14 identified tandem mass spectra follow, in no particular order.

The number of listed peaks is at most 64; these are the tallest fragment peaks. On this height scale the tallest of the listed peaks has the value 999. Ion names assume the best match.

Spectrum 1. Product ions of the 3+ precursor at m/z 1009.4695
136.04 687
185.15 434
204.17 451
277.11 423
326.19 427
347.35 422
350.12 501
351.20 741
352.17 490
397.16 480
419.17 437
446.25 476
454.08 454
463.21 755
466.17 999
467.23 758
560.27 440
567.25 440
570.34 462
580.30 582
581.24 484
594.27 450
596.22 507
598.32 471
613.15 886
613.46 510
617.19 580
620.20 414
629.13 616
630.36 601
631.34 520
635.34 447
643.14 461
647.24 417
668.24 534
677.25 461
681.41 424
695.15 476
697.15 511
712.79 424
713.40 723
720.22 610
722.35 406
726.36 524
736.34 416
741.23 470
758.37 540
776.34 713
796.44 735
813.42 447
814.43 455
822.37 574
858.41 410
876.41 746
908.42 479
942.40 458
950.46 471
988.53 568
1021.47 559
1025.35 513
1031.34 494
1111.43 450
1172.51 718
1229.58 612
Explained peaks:
204.17 → y_2 +GK
351.20 → y_3 +F
466.17 → y_4 +D
613.15 → y_5 +F
726.36 → y_6 +L
813.42 → y_7 +S
942.40 → y_8 +E
647.24 → b_6
988.53 → b_9 +EVI
776.34 → b_7 or y_13(2+)
136.04 → imm. Y
Potential peptides:
#1 LGEM[Oxidation]TVEVIDSVADYADLM[Oxidation]ESLFDFGK 0.90
Theoretical neutral mass: 3025.3824 Da
Matched intensity: 20%
From protein: phosphoglucomutase (alpha-D-glucose-1,6-bisphosphate-dependent) (Tery_1084, Q116X2)
Taxon: Trichodesmium erythraeum
Order not fixed by the main ion series: L1-V6, E7-I9, D10-M19, G26-K27

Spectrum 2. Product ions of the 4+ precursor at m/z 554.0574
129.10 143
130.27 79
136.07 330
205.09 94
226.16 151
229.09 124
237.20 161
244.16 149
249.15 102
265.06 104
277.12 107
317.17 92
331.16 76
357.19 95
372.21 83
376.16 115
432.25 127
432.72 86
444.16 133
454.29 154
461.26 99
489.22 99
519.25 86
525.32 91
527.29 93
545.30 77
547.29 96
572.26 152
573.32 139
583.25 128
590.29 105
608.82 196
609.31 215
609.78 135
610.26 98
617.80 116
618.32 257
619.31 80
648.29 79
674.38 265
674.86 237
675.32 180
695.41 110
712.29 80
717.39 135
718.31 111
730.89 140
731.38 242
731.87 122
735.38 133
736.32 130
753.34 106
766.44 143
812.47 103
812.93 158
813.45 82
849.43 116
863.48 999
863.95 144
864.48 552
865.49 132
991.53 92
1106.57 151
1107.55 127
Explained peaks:
317.17 → y_3 +AVK
454.29 → y_4 +H
525.32 → y_5 +A
695.41 → y_7 +GL
766.44 → y_8 +A
863.48 → y_9 +P
432.25 → y_9(2+)
991.53 → y_10 +K
331.16 → y_10(3+)
1106.57 → y_11 +D
618.32 → y_12(2+) +Q
674.38 → y_13(2+) +L
731.38 → y_14(2+) +I
812.93 → y_15(2+) +Y
205.09 → b_2 +FG
376.16 → b_4 +GN
489.22 → b_5 +I
590.29 → b_6 +T
753.34 → b_7 +Y
129.10 → y_1-H2O
572.26 → b_6-H2O
735.38 → b_7-H2O
849.43 → b_8-NH3
461.26 → a_5
136.07 → imm. Y
Potential peptides:
#1 FGGNITYILQDKPAGLAHAVK 0.99
Theoretical neutral mass: 2212.2004 Da
Matched intensity: 46%
From protein: Glucose-1-phosphate thymidyltransferase (Tery_1537, Q115K6)
Taxon: Trichodesmium erythraeum
Order not fixed by the main ion series: F1-G2, G3-N4, G15-L16, A19-K21

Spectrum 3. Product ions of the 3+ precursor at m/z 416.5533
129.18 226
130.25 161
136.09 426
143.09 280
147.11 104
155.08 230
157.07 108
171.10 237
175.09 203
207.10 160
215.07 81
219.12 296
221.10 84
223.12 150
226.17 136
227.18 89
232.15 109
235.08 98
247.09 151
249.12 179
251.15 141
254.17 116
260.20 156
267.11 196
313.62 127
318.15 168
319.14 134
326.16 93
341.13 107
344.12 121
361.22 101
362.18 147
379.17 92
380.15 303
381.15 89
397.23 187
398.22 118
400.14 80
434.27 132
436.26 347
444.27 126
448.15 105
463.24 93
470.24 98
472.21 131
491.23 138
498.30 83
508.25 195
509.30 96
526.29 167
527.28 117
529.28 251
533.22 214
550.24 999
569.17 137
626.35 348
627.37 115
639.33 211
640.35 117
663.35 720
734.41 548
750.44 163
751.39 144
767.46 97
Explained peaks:
147.11 → y_1 +K
260.20 → y_2 +I
397.23 → y_3 +H
526.29 → y_4 +E
639.33 → y_5 +L
767.46 → y_6 +Q
247.09 → b_2 +M[Oxidation]V
318.15 → b_3 +A
463.24 → b_4-H2O
219.12 → a_2
136.09 → imm. Y
640.35 → y_5 iso1
Potential peptides:
#1 M[Oxidation]VAYQLEHIK 0.99
Theoretical neutral mass: 1246.6380 Da
Matched intensity: 18%
From protein: Peptidase M16C associated (Tery_1179, Q116N7)
Taxon: Trichodesmium erythraeum
Order not fixed by the main ion series: M1-V2

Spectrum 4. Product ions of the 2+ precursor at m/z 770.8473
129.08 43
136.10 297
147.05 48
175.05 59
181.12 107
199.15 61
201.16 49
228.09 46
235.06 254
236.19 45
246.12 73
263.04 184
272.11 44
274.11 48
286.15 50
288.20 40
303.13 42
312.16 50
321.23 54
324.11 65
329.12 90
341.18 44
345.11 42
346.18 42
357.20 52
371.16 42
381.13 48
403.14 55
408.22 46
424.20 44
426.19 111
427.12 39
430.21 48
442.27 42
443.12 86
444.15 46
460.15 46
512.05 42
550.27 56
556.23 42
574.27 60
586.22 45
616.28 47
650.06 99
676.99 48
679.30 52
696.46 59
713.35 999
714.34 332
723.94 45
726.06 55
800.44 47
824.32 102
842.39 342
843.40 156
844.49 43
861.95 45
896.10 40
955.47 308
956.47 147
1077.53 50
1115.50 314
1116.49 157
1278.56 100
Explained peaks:
175.05 → y_1 +R
272.11 → y_2 +P
329.12 → y_3 +G
430.21 → y_4 +T
616.28 → y_5 +W
713.35 → y_6 +P
357.20 → y_6(2+)
842.39 → y_7 +E
955.47 → y_8 +L
1115.50 → y_9 +C[Carbamidomethyl]
1278.56 → y_10 +Y
263.04 → b_2 +DF
426.19 → b_3 +Y
586.22 → b_4 +C[Carbamidomethyl]
312.16 → y_3-NH3
824.32 → y_7-H2O
408.22 → b_3-H2O
235.06 → a_2
136.10 → imm. Y
427.12 → b_3 iso1
714.34 → y_6 iso1
843.40 → y_7 iso1
956.47 → y_8 iso1
1116.49 → y_9 iso1
Potential peptides:
#1 DFYC[Carbamidomethyl]LEPWTGPR 0.99
Theoretical neutral mass: 1539.6816 Da
Matched intensity: 67%
From protein: Aldose 1-epimerase (Tery_3963, Q10XN6)
Taxon: Trichodesmium erythraeum
Order not fixed by the main ion series: D1-F2

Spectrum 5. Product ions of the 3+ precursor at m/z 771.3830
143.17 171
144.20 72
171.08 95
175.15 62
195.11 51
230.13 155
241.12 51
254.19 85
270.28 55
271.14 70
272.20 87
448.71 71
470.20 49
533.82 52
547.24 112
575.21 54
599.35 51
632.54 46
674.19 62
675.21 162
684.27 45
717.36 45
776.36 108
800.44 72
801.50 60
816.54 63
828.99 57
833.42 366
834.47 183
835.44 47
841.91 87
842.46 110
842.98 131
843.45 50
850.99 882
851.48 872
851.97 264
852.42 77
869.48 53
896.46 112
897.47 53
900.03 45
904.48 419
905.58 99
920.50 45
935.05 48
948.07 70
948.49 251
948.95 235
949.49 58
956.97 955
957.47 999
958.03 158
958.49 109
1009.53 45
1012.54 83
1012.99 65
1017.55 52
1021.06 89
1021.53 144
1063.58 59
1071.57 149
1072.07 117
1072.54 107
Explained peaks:
175.15 → y_1 +R
547.24 → y_5
776.36 → y_7 +TQ
833.42 → y_8 +G
904.48 → y_9 +A
1017.55 → y_10 +L
800.44 → y_15(2+)
850.99 → y_16(2+) +T
956.97 → y_18(2+) +PD
1021.06 → y_19(2+) +Q
1071.57 → y_20(2+) +T
171.08 → b_2 +GI
272.20 → b_3 +T
869.48 → b_8
271.14 → y_2-H2O
841.91 → y_16-H2O(2+)
948.07 → y_18-H2O(2+)
254.19 → b_3-H2O
143.17 → a_2
675.21 → y_6 or y_19-H2O(3+)
834.47 → y_8 iso1
905.58 → y_9 iso1
Potential peptides:
#1 GITQPDTRPTNNLAGTQGNSNR 0.99
Theoretical neutral mass: 2311.1265 Da
Matched intensity: 45%
From protein: Uncharacterized protein (Tery_2104, Q113I4)
Taxon: Trichodesmium erythraeum
Order not fixed by the main ion series: G1-I2, P5-D6, P9-N12, T16-Q17, G18-N21

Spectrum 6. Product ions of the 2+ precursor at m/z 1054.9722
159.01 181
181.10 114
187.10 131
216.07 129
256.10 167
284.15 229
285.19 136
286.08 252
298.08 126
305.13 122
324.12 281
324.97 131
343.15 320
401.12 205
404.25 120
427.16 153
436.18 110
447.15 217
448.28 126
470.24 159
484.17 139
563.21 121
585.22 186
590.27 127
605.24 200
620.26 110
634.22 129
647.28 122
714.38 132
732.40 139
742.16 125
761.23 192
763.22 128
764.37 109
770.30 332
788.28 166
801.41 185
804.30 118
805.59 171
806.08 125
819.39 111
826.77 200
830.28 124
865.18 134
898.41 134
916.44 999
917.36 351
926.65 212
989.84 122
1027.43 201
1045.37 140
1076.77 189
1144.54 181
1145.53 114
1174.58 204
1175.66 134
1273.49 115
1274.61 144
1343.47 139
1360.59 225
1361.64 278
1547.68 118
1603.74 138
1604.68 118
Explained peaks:
284.15 → y_2 +HK
470.24 → y_3 +W
585.22 → y_4 +D
732.40 → y_5 +F
819.39 → y_6 +S
916.44 → y_7 +P
1045.37 → y_8 +E
1144.54 → y_9 +V
1273.49 → y_10 +E
1360.59 → y_11 +S
1603.74 → y_13 +GW
187.10 → b_2 +DA
286.08 → b_3 +V
343.15 → b_4 +G
563.21 → b_6 +YG
714.38 → y_5-H2O
801.41 → y_6-H2O
898.41 → y_7-H2O
1027.43 → y_8-H2O
917.36 → y_7 iso1
1145.53 → y_9 iso1
1604.68 → y_13 iso1
Potential peptides:
#1 DAVGYGWSEVEPSFDWHK 0.99
Theoretical neutral mass: 2107.9276 Da
Matched intensity: 41%
From protein: Glutathione reductase (Tery_4747, Q10VM1)
Taxon: Trichodesmium erythraeum
Order not fixed by the main ion series: D1-A2, H17-K18

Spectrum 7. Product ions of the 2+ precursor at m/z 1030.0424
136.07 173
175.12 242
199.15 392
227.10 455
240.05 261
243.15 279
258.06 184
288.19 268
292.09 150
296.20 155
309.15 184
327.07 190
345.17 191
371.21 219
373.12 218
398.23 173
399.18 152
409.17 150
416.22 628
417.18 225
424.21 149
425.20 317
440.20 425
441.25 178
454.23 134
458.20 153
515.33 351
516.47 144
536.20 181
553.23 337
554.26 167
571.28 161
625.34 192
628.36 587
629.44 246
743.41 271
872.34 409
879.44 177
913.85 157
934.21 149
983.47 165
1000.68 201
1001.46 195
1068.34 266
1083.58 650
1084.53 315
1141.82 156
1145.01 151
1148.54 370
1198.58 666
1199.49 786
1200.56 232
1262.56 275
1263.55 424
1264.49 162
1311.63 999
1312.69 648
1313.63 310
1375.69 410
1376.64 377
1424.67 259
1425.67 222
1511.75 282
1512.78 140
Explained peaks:
175.12 → y_1 +R
288.19 → y_2 +L
416.22 → y_3 +Q
515.33 → y_4 +V
628.36 → y_5 +L
743.41 → y_6 +D
872.34 → y_7 +E
1262.56 → y_10 +DM[Oxidation]Q
1375.69 → y_11 +L
227.10 → b_2 +IL
571.28 → b_5 +EQS
398.23 → y_3-H2O
983.47 → y_8-NH3
553.23 → b_5-H2O
199.15 → a_2
417.18 → y_3 iso1
516.47 → y_4 iso1
629.44 → y_5 iso1
1376.64 → y_11 iso1
Potential peptides:
#1 ILEQSILDM[Oxidation]QEDLVQLR 0.99
Theoretical neutral mass: 2058.0667 Da
Matched intensity: 33%
From protein: Phage shock protein A, PspA (Tery_4081, Q10XD4)
Taxon: Trichodesmium erythraeum
Order not fixed by the main ion series: E3-S5, D8-Q10

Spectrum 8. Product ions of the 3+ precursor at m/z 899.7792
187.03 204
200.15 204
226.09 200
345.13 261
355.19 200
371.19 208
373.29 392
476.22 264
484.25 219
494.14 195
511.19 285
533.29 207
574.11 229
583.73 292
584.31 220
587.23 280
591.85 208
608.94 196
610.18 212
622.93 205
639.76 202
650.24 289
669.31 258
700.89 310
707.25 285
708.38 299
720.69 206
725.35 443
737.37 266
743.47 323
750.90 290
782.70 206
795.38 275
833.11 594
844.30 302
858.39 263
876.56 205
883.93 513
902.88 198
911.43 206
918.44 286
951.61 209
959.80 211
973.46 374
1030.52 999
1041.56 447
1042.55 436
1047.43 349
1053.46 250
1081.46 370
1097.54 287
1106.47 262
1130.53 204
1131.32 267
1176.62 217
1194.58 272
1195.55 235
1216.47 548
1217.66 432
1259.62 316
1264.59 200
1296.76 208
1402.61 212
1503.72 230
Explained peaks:
373.29 → y_3 +ILK
187.03 → y_3(2+)
743.47 → y_6 +EQI
858.39 → y_7 +D
973.46 → y_8 +D
1030.52 → y_9 +G
1216.47 → y_11 +GE
608.94 → y_11(2+)
1402.61 → y_13 +GE
1503.72 → y_14 +T
345.13 → b_3 +DKT
708.38 → b_6 +IIH
795.38 → b_7 +S
484.25 → b_9(2+) +GD
1081.46 → b_10 +N
1194.58 → b_11 +L
1106.47 → b_21(2+)
226.09 → b_2-H2O
1176.62 → b_11-H2O
911.43 → b_18-H2O(2+)
1097.54 → b_21-H2O(2+)
1053.46 → a_10
355.19 → b_6(2+) or y_3-H2O
639.76 → b_12-NH3(2+) or b_12-H2O(2+)
1195.55 → b_11 iso1
1217.66 → y_11 iso1
Potential peptides:
#1 DKTIIHSGDNLTGEGEGDDEQIILK 0.99
Theoretical neutral mass: 2696.3141 Da
Matched intensity: 43%
From protein: Stress protein (Tery_5053, Q10UW4)
Taxon: Trichodesmium erythraeum
Order not fixed by the main ion series: D1-T3, I4-H6, G8-D9, G13-E14, G15-E16, E20-Q21, I23-K25

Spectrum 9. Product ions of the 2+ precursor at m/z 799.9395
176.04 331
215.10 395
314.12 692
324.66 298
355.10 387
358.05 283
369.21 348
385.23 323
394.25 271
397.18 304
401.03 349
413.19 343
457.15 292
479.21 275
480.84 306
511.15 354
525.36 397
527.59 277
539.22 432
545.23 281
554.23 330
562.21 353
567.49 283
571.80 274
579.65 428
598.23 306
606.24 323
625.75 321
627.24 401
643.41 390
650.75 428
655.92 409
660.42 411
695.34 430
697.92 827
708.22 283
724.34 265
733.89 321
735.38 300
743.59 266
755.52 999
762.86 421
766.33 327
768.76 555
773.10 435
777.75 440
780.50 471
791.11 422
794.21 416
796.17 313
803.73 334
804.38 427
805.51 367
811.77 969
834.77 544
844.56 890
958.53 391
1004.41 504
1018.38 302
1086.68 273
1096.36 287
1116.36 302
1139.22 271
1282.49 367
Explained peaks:
394.25 → y_8(2+)
844.56 → y_9 +G
479.21 → y_10(2+) +L
643.41 → y_13(2+) +AEK
743.59 → y_15(2+) +EA
314.12 → b_3 +LEA
385.23 → b_4 +A
755.52 → b_7 +EKL
215.10 → a_2
791.11 → precursor-H2O(2+)
Potential peptides:
#1 LEAAEKLGGNLDAVAK 0.90
Theoretical neutral mass: 1597.8675 Da
Matched intensity: 19%
From protein: Phycobilisome protein (Tery_0996, Q117F0)
Taxon: Trichodesmium erythraeum
Order not fixed by the main ion series: E2-A3, E5-K6, G9-K16

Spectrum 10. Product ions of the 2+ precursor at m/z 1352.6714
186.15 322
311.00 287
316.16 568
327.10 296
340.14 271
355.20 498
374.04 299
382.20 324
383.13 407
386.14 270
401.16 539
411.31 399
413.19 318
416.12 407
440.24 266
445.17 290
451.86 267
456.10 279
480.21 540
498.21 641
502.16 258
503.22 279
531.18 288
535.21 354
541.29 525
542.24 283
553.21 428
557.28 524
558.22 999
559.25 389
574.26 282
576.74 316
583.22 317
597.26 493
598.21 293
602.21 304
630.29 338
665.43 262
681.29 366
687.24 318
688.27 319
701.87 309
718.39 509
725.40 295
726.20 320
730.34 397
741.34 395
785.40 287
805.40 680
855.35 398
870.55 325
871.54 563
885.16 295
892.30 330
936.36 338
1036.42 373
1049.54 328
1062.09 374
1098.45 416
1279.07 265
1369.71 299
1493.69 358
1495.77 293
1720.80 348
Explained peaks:
374.04 → y_4
718.39 → y_7 +NET
805.40 → y_8 +S
1049.54 → y_10 +ML
1720.80 → y_17
401.16 → b_4
871.54 → b_9
186.15 → y_2-H2O
383.13 → b_4-H2O
498.21 → b_5-H2O
597.26 → b_6-H2O
Potential peptides:
#1 AEISDVANAIIDGTDAVMLSNETAVGK 0.90
Theoretical neutral mass: 2703.3273 Da
Matched intensity: 21%
From protein: Pyruvate kinase (Tery_2926, Q110I2)
Taxon: Trichodesmium erythraeum
Order not fixed by the main ion series: A1-S4, D5-A9, I11-V17, M18-L19, N21-T23, A24-K27

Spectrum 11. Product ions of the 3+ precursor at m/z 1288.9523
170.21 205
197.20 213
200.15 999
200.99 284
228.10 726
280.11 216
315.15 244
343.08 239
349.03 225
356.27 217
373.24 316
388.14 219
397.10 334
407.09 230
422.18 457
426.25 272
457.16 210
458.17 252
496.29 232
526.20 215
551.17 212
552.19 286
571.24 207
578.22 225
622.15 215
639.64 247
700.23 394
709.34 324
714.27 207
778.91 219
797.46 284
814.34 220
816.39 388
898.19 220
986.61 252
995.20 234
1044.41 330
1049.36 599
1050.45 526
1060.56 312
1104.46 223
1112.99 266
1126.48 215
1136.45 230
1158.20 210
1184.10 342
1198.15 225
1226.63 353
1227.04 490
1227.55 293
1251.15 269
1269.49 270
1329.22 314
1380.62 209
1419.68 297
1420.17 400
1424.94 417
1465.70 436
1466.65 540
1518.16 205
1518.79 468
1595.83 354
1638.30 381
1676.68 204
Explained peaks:
422.18 → y_3 +SC[Carbamidomethyl]R
551.17 → y_4 +E
622.15 → y_5 +A
1049.36 → y_8 +WQL
1269.49 → y_10 +GY
1465.70 → y_12 +PV
797.46 → y_13(2+) +K
1112.99 → y_19(2+)
1227.04 → y_21(2+) +NL
1420.17 → y_25(2+)
1518.16 → y_27(2+) +PV
1251.15 → y_34(3+)
228.10 → b_2 +NL
315.15 → b_3 +S
1136.45 → b_22(2+)
457.16 → b_4-H2O
458.17 → b_4-NH3
814.34 → b_8-NH3
200.15 → a_2
Potential peptides:
#1 NLSC[Carbamidomethyl]VGAEPVAVTDNLNFGSPEKPVGYWQLAESC[Carbamidomethyl]R 0.90
Theoretical neutral mass: 3863.8247 Da
Matched intensity: 35%
From protein: Phosphoribosylformylglycinamidine synthase subunit PurL (purL, Q111N1)
Taxon: Trichodesmium erythraeum
Order not fixed by the main ion series: C4-E8, P9-V10, A11-D14, N15-L16, N17-E22, P24-V25, G26-Y27, W28-L30, S33-R35

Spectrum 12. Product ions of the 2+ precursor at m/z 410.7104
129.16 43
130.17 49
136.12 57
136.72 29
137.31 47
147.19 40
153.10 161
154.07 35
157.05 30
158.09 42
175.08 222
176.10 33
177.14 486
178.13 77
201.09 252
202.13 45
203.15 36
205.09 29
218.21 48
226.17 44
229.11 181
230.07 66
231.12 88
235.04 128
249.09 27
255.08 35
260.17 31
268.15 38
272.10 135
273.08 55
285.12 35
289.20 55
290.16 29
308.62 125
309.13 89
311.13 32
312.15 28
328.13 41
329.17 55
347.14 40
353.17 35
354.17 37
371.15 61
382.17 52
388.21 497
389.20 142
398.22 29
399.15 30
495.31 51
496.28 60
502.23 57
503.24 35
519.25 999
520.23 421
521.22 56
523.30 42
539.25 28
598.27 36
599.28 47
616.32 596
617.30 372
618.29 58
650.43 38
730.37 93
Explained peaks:
175.08 → y_1 +R
289.20 → y_2 +N
388.21 → y_3 +V
519.25 → y_4 +M
616.32 → y_5 +P
308.62 → y_5(2+)
205.09 → b_2 +GF
157.05 → y_1-H2O
158.09 → y_1-NH3
272.10 → y_2-NH3
371.15 → y_3-NH3
502.23 → y_4-NH3
599.28 → y_5-NH3
177.14 → a_2
389.20 → y_3 iso1
520.23 → y_4 iso1
Potential peptides:
#1 GFPMVNR 0.99
Theoretical neutral mass: 819.4061 Da
Matched intensity: 56%
From protein: Large ribosomal subunit protein uL15 (rplO, Q110C4)
Taxon: Trichodesmium erythraeum
Order not fixed by the main ion series: G1-F2

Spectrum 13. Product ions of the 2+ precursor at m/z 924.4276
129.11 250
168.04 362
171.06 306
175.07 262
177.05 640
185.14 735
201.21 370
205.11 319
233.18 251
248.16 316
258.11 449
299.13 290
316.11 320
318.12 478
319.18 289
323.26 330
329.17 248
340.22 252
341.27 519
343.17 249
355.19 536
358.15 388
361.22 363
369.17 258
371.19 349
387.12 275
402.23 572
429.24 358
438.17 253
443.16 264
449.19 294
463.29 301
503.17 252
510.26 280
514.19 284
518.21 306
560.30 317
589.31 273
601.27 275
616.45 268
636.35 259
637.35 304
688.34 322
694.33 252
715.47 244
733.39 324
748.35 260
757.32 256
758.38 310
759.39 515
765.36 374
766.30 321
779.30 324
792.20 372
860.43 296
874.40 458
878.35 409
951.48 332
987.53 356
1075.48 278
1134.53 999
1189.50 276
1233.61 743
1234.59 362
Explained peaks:
248.16 → y_2 +TK
361.22 → y_3 +L
636.35 → y_5 +FQ
765.36 → y_6 +E
951.48 → y_7 +W
205.11 → b_2 +GF
318.12 → b_3 +I
129.11 → y_1-H2O
343.17 → y_3-H2O
748.35 → y_6-NH3
177.05 → a_2
Potential peptides:
#1 GFIDSDDFWEFQLTK 0.90
Theoretical neutral mass: 1846.8414 Da
Matched intensity: 17%
From protein: Peptidase-like (Tery_2814, Q110T4)
Taxon: Trichodesmium erythraeum
Order not fixed by the main ion series: G1-F2, D4-F8, F11-Q12, T14-K15

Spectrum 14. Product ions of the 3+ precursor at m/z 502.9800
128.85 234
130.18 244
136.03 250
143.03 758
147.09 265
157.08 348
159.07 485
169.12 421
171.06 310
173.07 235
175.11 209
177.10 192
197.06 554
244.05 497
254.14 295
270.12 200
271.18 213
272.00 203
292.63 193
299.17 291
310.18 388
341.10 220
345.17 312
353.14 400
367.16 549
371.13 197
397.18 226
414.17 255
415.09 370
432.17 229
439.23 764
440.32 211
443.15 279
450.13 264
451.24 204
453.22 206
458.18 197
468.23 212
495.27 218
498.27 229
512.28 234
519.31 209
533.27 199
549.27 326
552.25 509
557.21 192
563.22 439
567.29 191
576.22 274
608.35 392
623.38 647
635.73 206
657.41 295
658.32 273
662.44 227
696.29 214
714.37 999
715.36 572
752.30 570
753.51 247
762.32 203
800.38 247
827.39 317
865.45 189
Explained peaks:
147.09 → y_1 +K
244.05 → y_2 +P
345.17 → y_3 +T
173.07 → y_3(2+)
458.18 → y_4 +L
657.41 → y_7 +GAA
714.37 → y_8 +G
827.39 → y_9 +L
414.17 → y_9(2+)
171.06 → b_2 +GI
371.13 → b_4 +TV
468.23 → b_5 +P
567.29 → b_6 +V
397.18 → b_8(2+) +IL
512.28 → y_5-NH3
254.14 → b_3-H2O
353.14 → b_4-H2O
549.27 → b_6-H2O
623.38 → b_14-H2O(2+)
143.03 → a_2
715.36 → y_8 iso1
Potential peptides:
#1 GITVPVILGGAALTPK 0.99
Theoretical neutral mass: 1505.9181 Da
Matched intensity: 38%
Order not fixed by the main ion series: G1-I2, T3-V4, G10-A12

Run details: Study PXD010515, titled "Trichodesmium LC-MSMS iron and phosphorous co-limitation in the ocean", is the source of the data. Sample: Trichodesmium erythraeum IMS101. Sample conditions: strain: IMS101. Protease used: trypsin. What were the spectra measured on? Orbitrap Fusion. Expect fragment mass errors of up to 0.5 m/z.